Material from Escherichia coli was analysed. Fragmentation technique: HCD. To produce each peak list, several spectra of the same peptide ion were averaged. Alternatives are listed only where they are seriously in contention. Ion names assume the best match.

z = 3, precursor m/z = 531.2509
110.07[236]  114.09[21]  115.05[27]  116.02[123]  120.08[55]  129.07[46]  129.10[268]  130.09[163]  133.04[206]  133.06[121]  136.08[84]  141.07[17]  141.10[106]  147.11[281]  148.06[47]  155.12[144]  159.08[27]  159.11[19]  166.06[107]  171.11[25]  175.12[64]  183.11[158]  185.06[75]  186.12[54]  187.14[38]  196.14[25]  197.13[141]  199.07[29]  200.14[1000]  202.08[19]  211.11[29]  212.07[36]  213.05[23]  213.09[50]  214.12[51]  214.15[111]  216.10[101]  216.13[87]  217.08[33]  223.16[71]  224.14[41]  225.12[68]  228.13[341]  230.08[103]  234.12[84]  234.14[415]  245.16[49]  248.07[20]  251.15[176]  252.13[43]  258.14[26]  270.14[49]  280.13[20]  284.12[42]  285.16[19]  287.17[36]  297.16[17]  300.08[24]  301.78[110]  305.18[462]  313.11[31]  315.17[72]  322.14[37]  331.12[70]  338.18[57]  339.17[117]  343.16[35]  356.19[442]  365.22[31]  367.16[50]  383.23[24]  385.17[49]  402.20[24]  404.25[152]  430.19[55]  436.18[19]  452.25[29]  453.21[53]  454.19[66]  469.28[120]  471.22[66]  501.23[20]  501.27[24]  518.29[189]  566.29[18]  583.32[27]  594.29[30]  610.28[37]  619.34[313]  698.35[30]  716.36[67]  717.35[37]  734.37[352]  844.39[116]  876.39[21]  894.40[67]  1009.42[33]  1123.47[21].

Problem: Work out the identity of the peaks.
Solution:
* 147.11 = y1 +K
* 234.14 = y2 +S
* 305.18 = y3 +A
* 404.25 = y4 +V
* 518.29 = y5 +N
* 619.34 = y6 +T
* 734.37 = y7 +D
* 894.40 = y8 +C(cam)
* 1009.42 = y9 +D
* 1123.47 = y10 +N
* 228.13 = b2 +NI
* 356.19 = b3 +Q
* 469.28 = b4 +L
* 583.32 = b5 +N
* 698.35 = b6 +D
* 129.10 = y1-H2O
* 130.09 = y1-NH3
* 216.13 = y2-H2O
* 287.17 = y3-H2O
* 501.27 = y5-NH3
* 716.36 = y7-H2O
* 876.39 = y8-H2O
* 211.11 = b2-NH3
* 338.18 = b3-H2O
* 339.17 = b3-NH3
* 452.25 = b4-NH3
* 566.29 = b5-NH3
* 200.14 = a2
* 141.07 = internal AS-H2O
* 159.08 = internal AS
* 171.11 = internal VA
* 186.12 = internal NV-CO
* 199.07 = internal DT-H2O
* 202.08 = internal ND-CO
* 214.12 = internal NV
* 216.10 = internal TN
* 217.08 = internal DT
* 230.08 = internal ND
* 258.14 = internal VAS
* 285.16 = internal NVA
* 297.16 = internal TNV-H2O
* 313.11 = internal DTN-H2O
* 315.17 = internal TNV
* 331.12 = internal DTN
* 343.16 = internal LND
* 430.19 = internal DTNV
* 471.22 = internal QLND
* 133.04 = immonium C(cam)
* 717.35 = y7-H2O isotope

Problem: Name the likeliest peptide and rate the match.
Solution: NIQLNDC(cam)DTNVASK
Conf.: 0.99

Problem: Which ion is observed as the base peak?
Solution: m/z 200.14 is assigned as a2, that is, the first 2 residues (NI), charge 1+, minus CO.